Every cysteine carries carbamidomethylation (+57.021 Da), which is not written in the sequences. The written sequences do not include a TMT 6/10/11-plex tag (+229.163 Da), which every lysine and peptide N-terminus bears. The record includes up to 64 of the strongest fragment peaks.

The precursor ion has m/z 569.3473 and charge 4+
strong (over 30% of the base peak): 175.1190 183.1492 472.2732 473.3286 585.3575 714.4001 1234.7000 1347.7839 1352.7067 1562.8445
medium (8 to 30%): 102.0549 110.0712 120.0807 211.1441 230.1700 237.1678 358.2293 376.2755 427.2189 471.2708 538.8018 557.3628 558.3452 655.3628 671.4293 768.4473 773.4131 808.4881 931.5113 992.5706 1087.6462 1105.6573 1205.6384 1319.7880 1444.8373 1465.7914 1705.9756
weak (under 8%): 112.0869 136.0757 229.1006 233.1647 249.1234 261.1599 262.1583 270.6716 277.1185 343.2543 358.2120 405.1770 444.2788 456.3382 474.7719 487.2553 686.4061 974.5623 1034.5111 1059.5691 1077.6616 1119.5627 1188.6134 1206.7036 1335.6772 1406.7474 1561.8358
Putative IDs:
* SVAAIHPSLEIPMLIPK 0.99
PTMs: only the fixed ones
Chemical formula: C100[13C]8H182N22[15N]2O26S
Calculated mass: 2273.3587 Da
Backbone bonds with an ion: 10 of 16
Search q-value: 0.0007
Protein: Phosphoribosyl pyrophosphate synthase-associated protein 2 (PRPSAP2, O60256)
Protein's organism: Homo sapiens
Stretches of unproven order: S1-A4, P7-S8, M13-I15
Fragment ions: 102.05: Imm-E, 110.07: Imm-H, 230.17: intact tag, 237.17: y2++, 376.28: y1, 427.22: PSLE internal, 473.33: y2, 558.35: b4, 585.36: y8++, 671.43: b5, 808.49: b6, 974.56: b8-H2O, 992.57: b8, 1077.66: a9, 1087.65: b9-H2O, 1105.66: b9, 1206.70: a10, 1234.70: b10, 1319.79: a11, 1347.78: b11, 1444.84: b12

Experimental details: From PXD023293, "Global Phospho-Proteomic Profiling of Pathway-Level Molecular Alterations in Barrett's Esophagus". Species sampled: Homo sapiens. Sample conditions: material: esophageal biopsy; multiplexed: Barrett's esophagus, paired adjacent normal and non-Barrett's control biopsies. Proteins were subjected to digestion with trypsin. MS used: Q Exactive HF-X. Fragments with a clear isotope pattern were recalculated as singly charged ions.